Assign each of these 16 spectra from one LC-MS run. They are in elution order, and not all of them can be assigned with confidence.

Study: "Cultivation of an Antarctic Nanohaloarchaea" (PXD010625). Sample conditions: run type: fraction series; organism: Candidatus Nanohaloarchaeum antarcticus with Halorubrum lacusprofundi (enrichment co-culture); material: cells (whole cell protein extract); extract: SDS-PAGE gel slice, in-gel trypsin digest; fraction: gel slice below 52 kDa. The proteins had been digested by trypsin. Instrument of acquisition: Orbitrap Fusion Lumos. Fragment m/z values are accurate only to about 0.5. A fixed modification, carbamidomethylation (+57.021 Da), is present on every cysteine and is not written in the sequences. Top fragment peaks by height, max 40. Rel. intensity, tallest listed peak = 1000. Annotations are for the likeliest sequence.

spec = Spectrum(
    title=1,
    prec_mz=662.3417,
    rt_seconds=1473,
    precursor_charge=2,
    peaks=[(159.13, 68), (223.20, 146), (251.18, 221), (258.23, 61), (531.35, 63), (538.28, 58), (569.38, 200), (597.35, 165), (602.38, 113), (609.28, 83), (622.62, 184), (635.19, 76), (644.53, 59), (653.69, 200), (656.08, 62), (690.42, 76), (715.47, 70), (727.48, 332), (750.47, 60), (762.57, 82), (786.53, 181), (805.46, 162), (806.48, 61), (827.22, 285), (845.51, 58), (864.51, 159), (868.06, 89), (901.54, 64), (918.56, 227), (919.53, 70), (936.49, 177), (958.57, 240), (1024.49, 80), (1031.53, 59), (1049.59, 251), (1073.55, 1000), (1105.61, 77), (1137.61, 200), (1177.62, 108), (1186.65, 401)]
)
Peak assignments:
223.20 → a2
251.18 → b2
258.23 → y2-H2O
531.35 → y5
538.28 → b5
602.38 → y6
609.28 → b6
653.69 → precursor-H2O++
715.47 → y7
786.53 → y8
864.51 → b9
901.54 → y9
958.57 → y10
1031.53 → b11-NH3
1073.55 → y11
1186.65 → y12
Likeliest peptide: HLDGDALAASPTR
Confidence: 0.90
Chemical formula: C55H90N18O20
Monoisotopic mass: 1322.6579 Da
Intensity explained: 49%
Cleavages seen: 9 of 12

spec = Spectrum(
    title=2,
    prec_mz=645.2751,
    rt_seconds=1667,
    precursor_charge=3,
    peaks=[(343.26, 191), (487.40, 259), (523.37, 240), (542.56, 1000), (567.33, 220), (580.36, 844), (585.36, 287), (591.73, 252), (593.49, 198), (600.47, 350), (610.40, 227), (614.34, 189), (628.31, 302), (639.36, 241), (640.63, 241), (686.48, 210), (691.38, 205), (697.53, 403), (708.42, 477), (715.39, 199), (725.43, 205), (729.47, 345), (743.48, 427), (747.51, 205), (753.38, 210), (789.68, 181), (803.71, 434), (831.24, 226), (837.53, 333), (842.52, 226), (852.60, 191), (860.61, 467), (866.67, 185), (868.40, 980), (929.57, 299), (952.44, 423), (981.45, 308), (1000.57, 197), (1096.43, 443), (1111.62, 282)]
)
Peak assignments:
523.37 → y5
567.33 → b4
580.36 → y6
610.40 → y12-H2O++
639.36 → precursor-H2O+++
691.38 → y7-NH3
708.42 → y7
725.43 → b13-H2O++ or a6
753.38 → b6
837.53 → y8
868.40 → b7
952.44 → y9
981.45 → b8
1096.43 → b9
Likeliest peptide: HQWDEGDIDEQGGGFSR via the M+1 peak
Confidence: 0.99
Chemical formula: C81H113N25O31
Monoisotopic mass: 1931.8034 Da
Intensity explained: 41%
Cleavages seen: 8 of 16

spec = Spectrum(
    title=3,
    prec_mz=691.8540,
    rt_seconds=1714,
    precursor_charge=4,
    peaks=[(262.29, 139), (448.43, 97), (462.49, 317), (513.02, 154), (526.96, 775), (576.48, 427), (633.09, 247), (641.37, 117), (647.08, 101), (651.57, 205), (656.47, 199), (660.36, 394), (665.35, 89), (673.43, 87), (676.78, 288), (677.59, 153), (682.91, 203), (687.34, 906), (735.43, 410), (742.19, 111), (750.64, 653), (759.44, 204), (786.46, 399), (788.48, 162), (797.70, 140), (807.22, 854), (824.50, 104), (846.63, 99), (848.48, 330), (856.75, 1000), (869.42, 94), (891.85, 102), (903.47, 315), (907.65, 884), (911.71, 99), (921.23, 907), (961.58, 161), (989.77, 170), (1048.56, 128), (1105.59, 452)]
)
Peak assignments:
462.49 → b9++
526.96 → b10++
576.48 → b11++
633.09 → b12++
647.08 → b18+++
660.36 → y17+++
676.78 → y12++
687.34 → precursor-H2O++++
742.19 → b14++
750.64 → y13++
786.46 → b8
807.22 → y14++
856.75 → y15++
921.23 → y16++
989.77 → y17++
Likeliest peptide: RAGDVTGEHEVLFAGNREAVELTHR via the M+1 peak
Confidence: 0.90
Chemical formula: C117H187N39O39
Monoisotopic mass: 2762.3848 Da
Intensity explained: 60%
Cleavages seen: 8 of 24

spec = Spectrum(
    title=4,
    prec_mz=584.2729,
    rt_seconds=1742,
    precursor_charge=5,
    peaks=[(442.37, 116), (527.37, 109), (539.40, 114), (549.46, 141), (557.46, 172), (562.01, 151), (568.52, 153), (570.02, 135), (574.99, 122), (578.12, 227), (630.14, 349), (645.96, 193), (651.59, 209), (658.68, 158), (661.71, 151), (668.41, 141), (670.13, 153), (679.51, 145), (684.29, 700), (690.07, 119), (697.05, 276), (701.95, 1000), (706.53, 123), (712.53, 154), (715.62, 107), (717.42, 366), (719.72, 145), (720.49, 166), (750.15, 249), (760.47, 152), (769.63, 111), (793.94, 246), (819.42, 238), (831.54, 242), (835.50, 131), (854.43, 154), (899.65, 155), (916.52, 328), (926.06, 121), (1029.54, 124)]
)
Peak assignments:
442.37 → y4
539.40 → y5-H2O or b14+++
557.46 → y5
570.02 → y10++
645.96 → y16+++
717.42 → y6
769.63 → y13++
854.43 → y7
899.65 → y15++
916.52 → b16-H2O++
Likeliest peptide: IATDHMIEAHEMVHYANVHCDGLPR via the M+1 peak
Confidence: 0.98
Chemical formula: C124H190N38O38S3
Monoisotopic mass: 2915.3265 Da
Intensity explained: 22%
Cleavages seen: 8 of 24

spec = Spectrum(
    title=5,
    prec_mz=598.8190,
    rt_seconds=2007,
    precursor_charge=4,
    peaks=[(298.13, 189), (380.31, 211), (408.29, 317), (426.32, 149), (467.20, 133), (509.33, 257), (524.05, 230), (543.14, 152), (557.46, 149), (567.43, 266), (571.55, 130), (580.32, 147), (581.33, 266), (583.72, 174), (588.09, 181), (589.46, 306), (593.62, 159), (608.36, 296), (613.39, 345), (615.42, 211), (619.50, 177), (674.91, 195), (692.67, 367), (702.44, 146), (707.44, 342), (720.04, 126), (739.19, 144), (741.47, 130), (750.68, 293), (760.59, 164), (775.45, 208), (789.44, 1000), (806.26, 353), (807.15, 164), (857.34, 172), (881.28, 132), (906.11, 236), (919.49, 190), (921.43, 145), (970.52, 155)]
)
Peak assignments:
571.55 → y16+++
581.33 → b6
692.67 → y13++ or y6
750.68 → y14++
906.11 → y17++
Likeliest peptide: GLAEPLVVIDNGGTLHLADGHHR via the M+1 peak
Confidence: 0.45

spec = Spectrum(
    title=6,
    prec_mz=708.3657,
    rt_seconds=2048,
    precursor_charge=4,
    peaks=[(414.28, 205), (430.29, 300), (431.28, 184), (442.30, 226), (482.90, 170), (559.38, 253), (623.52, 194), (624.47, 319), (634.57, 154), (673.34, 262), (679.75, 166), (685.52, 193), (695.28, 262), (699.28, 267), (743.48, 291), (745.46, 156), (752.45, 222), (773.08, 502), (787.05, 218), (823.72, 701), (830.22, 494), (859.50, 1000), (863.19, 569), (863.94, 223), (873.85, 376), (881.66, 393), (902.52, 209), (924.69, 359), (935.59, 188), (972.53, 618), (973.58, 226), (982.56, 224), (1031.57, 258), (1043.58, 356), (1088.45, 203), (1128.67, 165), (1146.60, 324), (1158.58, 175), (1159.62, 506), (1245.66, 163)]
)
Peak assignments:
414.28 → b4
623.52 → y11++
624.47 → b6
634.57 → b13-H2O++
695.28 → b7
752.45 → b8
773.08 → y14++
823.72 → y15++
873.85 → y16++
924.69 → y17++
982.56 → b10
1031.57 → y9
1128.67 → y10-H2O
1146.60 → y10
1245.66 → y11
Likeliest peptide: KGIDPIAGTETTTEGLVDQATEIRDAK via the M+1 peak
Confidence: 0.99
Chemical formula: C119H201N33O46
Monoisotopic mass: 2828.4403 Da
Intensity explained: 36%
Cleavages seen: 11 of 26

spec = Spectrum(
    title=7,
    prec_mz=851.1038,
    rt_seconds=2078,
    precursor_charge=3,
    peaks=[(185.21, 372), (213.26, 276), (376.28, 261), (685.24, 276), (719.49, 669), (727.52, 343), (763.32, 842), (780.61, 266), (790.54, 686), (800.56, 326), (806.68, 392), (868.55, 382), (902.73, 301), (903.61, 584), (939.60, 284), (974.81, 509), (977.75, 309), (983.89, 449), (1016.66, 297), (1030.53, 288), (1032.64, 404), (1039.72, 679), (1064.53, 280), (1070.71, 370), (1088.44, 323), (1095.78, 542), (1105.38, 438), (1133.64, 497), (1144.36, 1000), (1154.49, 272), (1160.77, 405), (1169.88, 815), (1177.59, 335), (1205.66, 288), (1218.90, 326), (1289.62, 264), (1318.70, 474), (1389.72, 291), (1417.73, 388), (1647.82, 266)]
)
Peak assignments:
185.21 → a2
213.26 → b2
719.49 → y7
790.54 → y8
902.73 → y18++
903.61 → y9
983.89 → y19++
1032.64 → y10 or b8
1105.38 → y21++
1133.64 → y11
1169.88 → y22++
1218.90 → y23++
1289.62 → y13
1318.70 → b12
1417.73 → b13
1647.82 → b15
Likeliest peptide: IVEELYERDGGGVTELAGTLDVSK via the M+1 peak
Confidence: 0.99
Chemical formula: C110H180N28O41
Monoisotopic mass: 2549.2861 Da
Intensity explained: 43%
Cleavages seen: 11 of 23

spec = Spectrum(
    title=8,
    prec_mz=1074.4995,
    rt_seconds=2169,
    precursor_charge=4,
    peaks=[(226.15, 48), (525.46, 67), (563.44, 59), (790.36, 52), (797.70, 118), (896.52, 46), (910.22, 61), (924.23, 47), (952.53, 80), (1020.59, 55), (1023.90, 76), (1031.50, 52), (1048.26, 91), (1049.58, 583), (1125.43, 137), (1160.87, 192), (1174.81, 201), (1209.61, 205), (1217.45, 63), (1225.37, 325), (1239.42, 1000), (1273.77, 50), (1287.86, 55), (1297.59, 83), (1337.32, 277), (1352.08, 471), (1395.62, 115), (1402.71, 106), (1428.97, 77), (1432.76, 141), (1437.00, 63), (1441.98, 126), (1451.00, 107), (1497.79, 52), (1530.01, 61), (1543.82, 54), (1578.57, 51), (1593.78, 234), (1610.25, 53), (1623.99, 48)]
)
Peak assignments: none made
Likeliest peptide: no confident match

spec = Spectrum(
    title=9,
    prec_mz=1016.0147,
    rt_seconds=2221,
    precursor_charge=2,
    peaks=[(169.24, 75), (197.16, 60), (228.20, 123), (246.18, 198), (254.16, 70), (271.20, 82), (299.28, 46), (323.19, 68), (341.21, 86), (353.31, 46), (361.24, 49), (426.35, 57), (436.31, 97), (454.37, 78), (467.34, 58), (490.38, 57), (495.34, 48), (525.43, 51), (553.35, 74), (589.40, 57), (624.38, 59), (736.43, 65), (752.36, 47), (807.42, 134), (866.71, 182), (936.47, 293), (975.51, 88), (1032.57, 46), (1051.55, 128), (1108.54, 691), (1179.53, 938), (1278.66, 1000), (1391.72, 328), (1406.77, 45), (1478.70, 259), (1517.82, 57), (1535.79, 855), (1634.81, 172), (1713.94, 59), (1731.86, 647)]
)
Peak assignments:
228.20 → b3
246.18 → y2
271.20 → a4
299.28 → b4
361.24 → y3
467.34 → a6
490.38 → y4
495.34 → b6
589.40 → y5
736.43 → y6
752.36 → b9
807.42 → y7
866.71 → y17++
936.47 → y8
1051.55 → y9
1108.54 → y10
1179.53 → y11
1278.66 → y12
1391.72 → y13
1478.70 → y14
1517.82 → y15-H2O
1535.79 → y15
1634.81 → y16
1713.94 → y17-H2O
1731.86 → y17
Likeliest peptide: GLGAPVGSIVAGDEAFVEDAR via the M+1 peak
Confidence: 0.99
Chemical formula: C88H140N24O31
Monoisotopic mass: 2029.0116 Da
Intensity explained: 87%
Cleavages seen: 17 of 20

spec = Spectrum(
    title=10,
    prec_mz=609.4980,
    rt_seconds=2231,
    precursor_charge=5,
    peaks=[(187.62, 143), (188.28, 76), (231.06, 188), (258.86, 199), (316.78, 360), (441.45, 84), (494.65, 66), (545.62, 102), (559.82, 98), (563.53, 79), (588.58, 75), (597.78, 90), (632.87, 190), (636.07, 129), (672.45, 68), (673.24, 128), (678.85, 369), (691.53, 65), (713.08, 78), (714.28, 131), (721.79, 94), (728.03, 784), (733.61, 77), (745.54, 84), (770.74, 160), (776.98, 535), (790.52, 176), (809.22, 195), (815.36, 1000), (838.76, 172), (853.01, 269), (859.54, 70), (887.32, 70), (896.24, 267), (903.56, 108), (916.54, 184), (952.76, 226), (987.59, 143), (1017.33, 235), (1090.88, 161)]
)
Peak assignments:
316.78 → y6++
494.65 → y10++
559.82 → y16+++
563.53 → y11++
714.28 → y14++
728.03 → y20+++
745.54 → y7
770.74 → y15++
776.98 → y21+++
809.22 → b13++ or y22-H2O+++
815.36 → y22+++
838.76 → y16++
853.01 → y23+++ or b23+++
1017.33 → y19++
1090.88 → y20++
Likeliest peptide: AWETLDFFEIDHLATEHAGN[Deamidated]LSGGQRK
Confidence: 0.70
Also possible: AWETLDFFEIDHLATEHAGNLSGGQRK via the M+1 peak (prob. 0.15)

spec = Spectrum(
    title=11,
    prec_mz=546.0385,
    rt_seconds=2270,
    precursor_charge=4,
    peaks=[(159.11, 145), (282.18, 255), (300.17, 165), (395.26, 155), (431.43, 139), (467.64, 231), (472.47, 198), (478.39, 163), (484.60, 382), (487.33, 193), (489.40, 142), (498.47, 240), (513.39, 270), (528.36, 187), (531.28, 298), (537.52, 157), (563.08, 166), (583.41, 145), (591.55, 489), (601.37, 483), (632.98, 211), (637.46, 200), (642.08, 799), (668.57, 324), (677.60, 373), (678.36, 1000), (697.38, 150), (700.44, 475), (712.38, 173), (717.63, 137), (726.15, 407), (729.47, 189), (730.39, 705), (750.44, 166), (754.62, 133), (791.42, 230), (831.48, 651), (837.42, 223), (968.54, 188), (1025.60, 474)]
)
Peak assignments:
159.11 → immonium W
472.47 → y4
484.60 → y14+++
487.33 → b5
513.39 → y9++
563.08 → y10++
583.41 → y5-H2O
591.55 → y11++
601.37 → y5
632.98 → y12-H2O++
642.08 → y12++
668.57 → y13-H2O++
677.60 → y13++
700.44 → y6
712.38 → b7-H2O
726.15 → y14++
730.39 → b7
754.62 → y15++
831.48 → y7
968.54 → y8
1025.60 → y9
Likeliest peptide: KGATEWGPATGVGHMVEAILR via the M+1 peak
Confidence: 0.99
Chemical formula: C96H154N28O28S
Monoisotopic mass: 2179.1208 Da
Intensity explained: 63%
Cleavages seen: 13 of 20

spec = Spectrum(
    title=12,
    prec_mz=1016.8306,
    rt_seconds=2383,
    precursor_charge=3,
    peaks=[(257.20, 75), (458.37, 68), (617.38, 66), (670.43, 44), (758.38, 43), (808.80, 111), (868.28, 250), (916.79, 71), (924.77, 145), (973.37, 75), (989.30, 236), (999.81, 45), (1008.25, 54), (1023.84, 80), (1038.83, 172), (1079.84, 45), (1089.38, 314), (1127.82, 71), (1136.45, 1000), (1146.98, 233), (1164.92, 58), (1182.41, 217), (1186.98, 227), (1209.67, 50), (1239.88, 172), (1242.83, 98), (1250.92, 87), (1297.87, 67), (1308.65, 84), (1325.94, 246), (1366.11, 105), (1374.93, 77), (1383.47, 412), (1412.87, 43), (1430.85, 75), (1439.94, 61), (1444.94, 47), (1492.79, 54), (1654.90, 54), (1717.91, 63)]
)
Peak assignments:
617.38 → y5
758.38 → y20+++
808.80 → y14++ or b15-H2O++
916.79 → y16++
973.37 → y17++
1023.84 → y18++
1136.45 → y20++
1186.98 → y21++
1250.92 → y22++
1308.65 → y23++
1366.11 → y24++
1430.85 → y25-H2O++
1439.94 → y25++
Likeliest peptide: VAFDDQTPQ[Deamidated]TLTDAEALRTELDEIAER
Confidence: 0.40
Also possible: VAFDDQTPQTLTDAEALRTELDEIAER via the M+1 peak (prob. 0.40); VAFDDQ[Deamidated]TPQTLTDAEALRTELDEIAER (prob. 0.05)

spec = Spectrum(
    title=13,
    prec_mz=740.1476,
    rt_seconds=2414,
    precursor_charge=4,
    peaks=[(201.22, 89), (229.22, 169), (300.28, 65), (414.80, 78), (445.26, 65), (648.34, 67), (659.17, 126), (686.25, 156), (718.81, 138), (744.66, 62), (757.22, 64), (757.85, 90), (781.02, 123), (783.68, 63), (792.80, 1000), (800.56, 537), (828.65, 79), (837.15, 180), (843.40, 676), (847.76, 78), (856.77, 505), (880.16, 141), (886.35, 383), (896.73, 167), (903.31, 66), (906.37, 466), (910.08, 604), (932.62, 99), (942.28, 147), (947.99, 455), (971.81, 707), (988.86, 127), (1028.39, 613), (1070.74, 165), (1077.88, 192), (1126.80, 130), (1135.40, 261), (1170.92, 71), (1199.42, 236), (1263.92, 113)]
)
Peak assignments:
201.22 → a2
229.22 → b2
300.28 → b3
414.80 → y7++
648.34 → y17+++
659.17 → y11++
686.25 → b7 or b13++
718.81 → y19+++
757.22 → y20+++
781.02 → y21+++
783.68 → y14-H2O++
792.80 → y14++
828.65 → y7
847.76 → y15-H2O++
856.77 → y15++
880.16 → y24-H2O+++ or y24-NH3+++
906.37 → y16++
947.99 → y26+++
971.81 → y17++
1028.39 → y18++
1077.88 → y19++
1135.40 → y20++
1170.92 → y21++
1199.42 → y22++
1263.92 → y23++
Likeliest peptide: IDAEEGADVLMVKPGLPYLDIVGDLRR via the M+3 peak
Confidence: 0.99
Chemical formula: C131H216N34O41S
Monoisotopic mass: 2953.5583 Da
Intensity explained: 63%
Cleavages seen: 15 of 26

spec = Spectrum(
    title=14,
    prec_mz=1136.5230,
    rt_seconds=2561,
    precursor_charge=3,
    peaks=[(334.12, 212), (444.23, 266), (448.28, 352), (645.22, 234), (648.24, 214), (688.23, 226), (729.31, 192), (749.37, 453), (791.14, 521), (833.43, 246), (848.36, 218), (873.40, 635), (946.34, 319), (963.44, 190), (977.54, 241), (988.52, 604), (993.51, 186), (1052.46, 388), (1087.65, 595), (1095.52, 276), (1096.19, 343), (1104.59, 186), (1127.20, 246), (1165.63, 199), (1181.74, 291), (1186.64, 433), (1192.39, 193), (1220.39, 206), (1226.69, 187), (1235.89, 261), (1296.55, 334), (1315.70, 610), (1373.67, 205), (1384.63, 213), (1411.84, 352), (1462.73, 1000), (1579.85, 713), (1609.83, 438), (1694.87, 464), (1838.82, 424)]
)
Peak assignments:
448.28 → y3
648.24 → y5
749.37 → y6
848.36 → y7
963.44 → b19++
977.54 → y8
1052.46 → b11
1104.59 → b22-H2O++
1165.63 → b12
1181.74 → y10
1296.55 → y11
1411.84 → y12
1579.85 → y14
1694.87 → y15
Likeliest peptide: AVTDSDAGYDGISTFIVDPADDGFEVTTVWDK via the M+1 peak
Confidence: 0.90
Chemical formula: C151H220N34O56
Monoisotopic mass: 3405.5412 Da
Intensity explained: 33%
Cleavages seen: 13 of 31

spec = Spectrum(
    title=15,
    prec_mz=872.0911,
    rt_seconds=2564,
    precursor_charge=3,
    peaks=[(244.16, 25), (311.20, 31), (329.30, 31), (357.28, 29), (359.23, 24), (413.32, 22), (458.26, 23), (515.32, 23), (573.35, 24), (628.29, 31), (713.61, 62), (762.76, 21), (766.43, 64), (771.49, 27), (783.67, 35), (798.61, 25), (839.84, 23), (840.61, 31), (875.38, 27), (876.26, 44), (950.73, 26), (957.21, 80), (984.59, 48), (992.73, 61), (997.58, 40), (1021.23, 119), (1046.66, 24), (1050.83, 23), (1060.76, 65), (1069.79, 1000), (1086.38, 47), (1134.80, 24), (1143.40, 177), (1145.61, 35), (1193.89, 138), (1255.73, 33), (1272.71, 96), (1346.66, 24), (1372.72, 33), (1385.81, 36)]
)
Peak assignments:
311.20 → b4-H2O
329.30 → b4
573.35 → b6
766.43 → y7
783.67 → y14++
839.84 → y15++
875.38 → y16++
957.21 → y17++
992.73 → y18++
1021.23 → y19++
1069.79 → y20++
1143.40 → y21++
1193.89 → y22++
Likeliest peptide: AGVTFPGAYALMATAYFDAYGGSRR via the M+1 peak
Confidence: 0.90
Chemical formula: C119H173N31O34S
Monoisotopic mass: 2612.2482 Da
Intensity explained: 66%
Cleavages seen: 10 of 24

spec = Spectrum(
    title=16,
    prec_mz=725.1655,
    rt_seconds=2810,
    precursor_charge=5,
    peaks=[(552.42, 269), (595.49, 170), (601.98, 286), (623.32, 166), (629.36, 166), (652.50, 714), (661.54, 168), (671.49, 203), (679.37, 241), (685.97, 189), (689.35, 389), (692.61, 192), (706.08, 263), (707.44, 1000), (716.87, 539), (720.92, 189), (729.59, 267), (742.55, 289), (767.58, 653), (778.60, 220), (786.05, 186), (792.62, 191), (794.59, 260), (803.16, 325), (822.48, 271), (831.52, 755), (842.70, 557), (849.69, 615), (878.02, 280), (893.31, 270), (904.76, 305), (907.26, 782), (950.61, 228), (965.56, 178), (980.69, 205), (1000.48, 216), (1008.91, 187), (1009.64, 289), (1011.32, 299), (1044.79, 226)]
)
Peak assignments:
552.42 → y10++
601.98 → y11++
652.50 → y12++
685.97 → b12++
716.87 → y13++
742.55 → b13++
803.16 → y15++
831.52 → y16++
842.70 → b15++
904.76 → y17++
907.26 → b16++
980.69 → b17++
1008.91 → b18++
1044.79 → b19++
Likeliest peptide: IIAVGHHEDRLELAEEFGATETVSERGEAAVER via the M+1 peak
Confidence: 0.90
Chemical formula: C154H246N46O55
Monoisotopic mass: 3619.7867 Da
Intensity explained: 43%
Cleavages seen: 11 of 32